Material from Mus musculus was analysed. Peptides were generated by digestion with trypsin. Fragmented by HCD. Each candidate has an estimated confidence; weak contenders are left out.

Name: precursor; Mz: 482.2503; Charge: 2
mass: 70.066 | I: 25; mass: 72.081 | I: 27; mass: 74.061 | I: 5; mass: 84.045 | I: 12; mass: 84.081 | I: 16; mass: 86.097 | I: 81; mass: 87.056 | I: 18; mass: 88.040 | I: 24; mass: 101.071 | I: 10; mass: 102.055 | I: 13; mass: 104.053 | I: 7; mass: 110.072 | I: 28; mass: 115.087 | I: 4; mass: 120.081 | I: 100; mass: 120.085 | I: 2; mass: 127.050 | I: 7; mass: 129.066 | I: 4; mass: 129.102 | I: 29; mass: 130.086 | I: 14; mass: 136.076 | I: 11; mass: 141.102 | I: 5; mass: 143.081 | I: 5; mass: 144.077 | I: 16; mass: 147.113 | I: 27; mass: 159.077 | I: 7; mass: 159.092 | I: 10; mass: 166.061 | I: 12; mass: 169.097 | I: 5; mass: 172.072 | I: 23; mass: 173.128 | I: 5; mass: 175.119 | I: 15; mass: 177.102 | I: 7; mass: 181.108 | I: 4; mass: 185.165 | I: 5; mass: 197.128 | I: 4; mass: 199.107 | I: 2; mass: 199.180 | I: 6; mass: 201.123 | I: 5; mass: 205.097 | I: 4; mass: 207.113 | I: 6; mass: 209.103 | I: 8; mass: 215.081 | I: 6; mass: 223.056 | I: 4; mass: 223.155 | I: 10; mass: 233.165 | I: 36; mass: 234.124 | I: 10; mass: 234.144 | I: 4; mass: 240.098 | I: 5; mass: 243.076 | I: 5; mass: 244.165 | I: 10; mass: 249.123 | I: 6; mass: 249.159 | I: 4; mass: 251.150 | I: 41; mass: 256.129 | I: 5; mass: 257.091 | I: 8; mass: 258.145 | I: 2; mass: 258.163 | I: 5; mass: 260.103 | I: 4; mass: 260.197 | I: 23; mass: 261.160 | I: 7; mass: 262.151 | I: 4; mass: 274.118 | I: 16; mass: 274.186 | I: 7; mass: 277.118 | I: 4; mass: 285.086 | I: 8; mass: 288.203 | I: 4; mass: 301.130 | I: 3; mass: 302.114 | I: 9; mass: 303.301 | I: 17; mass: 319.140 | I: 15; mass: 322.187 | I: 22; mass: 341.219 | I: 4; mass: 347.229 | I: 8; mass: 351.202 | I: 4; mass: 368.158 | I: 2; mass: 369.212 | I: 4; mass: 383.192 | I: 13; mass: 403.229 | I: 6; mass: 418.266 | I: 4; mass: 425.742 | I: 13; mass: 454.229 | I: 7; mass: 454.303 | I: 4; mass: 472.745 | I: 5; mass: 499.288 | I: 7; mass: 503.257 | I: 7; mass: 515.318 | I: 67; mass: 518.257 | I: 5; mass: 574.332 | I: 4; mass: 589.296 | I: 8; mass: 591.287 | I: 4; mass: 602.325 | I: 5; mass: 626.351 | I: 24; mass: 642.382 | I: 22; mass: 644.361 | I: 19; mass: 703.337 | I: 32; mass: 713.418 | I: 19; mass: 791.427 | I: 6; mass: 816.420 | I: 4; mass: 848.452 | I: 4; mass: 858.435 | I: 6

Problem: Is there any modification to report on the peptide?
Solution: No modifications to list.

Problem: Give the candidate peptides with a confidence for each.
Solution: FLNADEVR, very high

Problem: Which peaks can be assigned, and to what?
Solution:
m/z 175.119: y1
m/z 274.186: y2
m/z 403.229: y3
m/z 518.257: y4
m/z 589.296: y5
m/z 703.337: y6
m/z 816.420: y7
m/z 261.160: b2
m/z 233.165: a2
m/z 72.081: imm V
m/z 84.045: imm E-H2O
m/z 86.097: imm L/I
m/z 87.056: imm N
m/z 88.040: imm D
m/z 102.055: imm E
m/z 120.081: imm F
Probable co-eluting peptide: NGFEPASLK/2 at m/z 481.75, with y1 147.113, b2 172.072, y2 260.197, b3 319.140, y3 347.229, y4 418.266, y5 515.318, y6 644.361, y7 791.427, y8 848.452